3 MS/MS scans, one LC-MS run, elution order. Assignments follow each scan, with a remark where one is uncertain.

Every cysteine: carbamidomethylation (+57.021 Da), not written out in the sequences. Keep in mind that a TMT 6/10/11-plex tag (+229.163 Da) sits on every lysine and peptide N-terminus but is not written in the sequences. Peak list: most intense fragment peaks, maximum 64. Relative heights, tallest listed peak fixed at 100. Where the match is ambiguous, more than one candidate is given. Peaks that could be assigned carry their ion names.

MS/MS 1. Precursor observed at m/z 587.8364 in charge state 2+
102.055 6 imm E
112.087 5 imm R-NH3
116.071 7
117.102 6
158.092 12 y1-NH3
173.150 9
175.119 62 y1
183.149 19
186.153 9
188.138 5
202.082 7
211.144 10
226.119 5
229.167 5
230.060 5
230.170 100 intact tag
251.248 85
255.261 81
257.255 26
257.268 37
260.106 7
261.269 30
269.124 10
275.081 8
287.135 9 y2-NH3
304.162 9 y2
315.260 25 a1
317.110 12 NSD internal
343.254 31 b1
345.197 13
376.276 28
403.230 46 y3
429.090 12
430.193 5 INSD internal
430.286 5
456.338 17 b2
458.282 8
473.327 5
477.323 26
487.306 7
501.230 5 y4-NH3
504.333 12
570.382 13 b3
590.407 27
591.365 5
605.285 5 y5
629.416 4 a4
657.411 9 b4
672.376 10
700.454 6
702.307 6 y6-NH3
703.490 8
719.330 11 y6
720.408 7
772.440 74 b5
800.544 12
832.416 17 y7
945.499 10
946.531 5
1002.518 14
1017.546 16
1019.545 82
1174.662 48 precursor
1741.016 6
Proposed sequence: LINSDVER, fairly high, 95%

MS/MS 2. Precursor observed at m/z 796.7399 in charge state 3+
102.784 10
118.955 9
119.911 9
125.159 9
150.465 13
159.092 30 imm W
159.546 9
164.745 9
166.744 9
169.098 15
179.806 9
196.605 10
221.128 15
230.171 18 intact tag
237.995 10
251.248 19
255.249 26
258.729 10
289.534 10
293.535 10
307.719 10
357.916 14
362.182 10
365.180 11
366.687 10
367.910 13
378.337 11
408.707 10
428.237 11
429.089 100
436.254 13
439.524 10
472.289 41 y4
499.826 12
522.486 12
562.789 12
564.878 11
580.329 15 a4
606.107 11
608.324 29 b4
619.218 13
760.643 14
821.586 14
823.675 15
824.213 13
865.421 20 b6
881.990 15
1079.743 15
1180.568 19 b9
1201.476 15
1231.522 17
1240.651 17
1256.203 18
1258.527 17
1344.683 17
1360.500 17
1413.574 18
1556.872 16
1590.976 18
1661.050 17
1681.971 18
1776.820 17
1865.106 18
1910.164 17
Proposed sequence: ASGYQELSDWPAVAPDPTVR, low, 60%

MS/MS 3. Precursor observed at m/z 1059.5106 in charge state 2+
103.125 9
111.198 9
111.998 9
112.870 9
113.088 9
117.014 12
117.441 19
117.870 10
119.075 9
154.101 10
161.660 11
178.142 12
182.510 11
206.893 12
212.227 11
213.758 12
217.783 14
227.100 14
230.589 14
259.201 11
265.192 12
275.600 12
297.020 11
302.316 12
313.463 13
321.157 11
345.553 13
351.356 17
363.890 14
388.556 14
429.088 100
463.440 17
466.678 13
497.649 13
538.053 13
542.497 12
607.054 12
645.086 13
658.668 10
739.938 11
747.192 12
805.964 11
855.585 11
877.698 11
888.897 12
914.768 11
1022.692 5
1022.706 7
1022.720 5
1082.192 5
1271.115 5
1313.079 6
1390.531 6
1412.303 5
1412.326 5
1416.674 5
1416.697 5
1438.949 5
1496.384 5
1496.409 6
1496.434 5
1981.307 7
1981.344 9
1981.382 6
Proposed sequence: unidentified

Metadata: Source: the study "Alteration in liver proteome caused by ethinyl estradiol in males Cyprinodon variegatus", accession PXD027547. Taxon: Cyprinodon variegatus. Protease for the digest: trypsin. Data were collected on LTQ Orbitrap Elite.